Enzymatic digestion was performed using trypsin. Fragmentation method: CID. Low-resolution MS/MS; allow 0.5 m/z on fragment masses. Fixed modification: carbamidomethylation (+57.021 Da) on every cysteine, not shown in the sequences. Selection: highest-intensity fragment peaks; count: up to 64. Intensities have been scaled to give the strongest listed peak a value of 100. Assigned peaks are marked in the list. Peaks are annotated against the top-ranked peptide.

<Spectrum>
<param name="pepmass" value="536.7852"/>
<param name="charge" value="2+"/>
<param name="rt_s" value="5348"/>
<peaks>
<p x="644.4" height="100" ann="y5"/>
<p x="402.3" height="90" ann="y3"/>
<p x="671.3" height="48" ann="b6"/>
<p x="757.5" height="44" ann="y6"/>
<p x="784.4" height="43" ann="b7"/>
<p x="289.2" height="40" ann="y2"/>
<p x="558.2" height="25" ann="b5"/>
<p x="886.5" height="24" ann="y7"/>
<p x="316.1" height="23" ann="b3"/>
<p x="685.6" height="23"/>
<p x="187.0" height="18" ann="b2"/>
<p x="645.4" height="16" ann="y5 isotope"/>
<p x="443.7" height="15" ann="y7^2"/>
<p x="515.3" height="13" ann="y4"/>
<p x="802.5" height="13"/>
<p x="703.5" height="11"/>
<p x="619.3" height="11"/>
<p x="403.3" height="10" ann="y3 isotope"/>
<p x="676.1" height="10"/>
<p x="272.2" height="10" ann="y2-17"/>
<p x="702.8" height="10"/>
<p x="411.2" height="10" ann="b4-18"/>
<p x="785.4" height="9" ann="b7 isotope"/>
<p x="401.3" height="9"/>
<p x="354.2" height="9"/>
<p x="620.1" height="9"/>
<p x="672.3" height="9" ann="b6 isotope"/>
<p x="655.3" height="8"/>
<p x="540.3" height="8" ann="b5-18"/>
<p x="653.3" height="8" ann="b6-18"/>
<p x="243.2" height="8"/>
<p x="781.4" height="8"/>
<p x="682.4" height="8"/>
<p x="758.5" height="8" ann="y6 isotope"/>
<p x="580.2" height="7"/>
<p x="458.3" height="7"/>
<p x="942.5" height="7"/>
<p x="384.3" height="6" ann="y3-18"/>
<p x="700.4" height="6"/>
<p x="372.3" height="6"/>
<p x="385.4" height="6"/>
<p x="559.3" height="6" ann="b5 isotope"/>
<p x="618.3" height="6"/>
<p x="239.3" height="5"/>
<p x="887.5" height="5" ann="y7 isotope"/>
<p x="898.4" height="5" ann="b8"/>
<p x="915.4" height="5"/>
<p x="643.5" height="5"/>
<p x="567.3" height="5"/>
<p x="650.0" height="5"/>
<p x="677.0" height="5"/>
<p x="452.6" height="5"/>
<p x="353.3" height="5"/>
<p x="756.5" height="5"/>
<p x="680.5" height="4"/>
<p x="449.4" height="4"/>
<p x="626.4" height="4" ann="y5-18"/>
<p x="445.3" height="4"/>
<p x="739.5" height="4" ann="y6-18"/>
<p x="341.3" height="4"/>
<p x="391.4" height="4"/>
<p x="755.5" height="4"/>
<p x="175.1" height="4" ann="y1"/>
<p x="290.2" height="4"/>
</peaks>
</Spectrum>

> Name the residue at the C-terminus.
It is arginine (R).

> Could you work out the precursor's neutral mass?
1071.556 Da, obtained as 2 × (m/z − 1.00728).

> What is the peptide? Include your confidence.
1) GEELEILNR (prob. 99%)

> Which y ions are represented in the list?
y1, y2, y3, y4, y5, y6 and y7.

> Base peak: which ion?
The peak at m/z 644.4 is assigned to y5, which represents the last 5 residues (EILNR), charge 1+.

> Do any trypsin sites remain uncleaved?
No.

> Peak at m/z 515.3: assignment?
Ion: y4. m/z: 515.3. Corresponds to the last 4 residues (ILNR), charge 1+.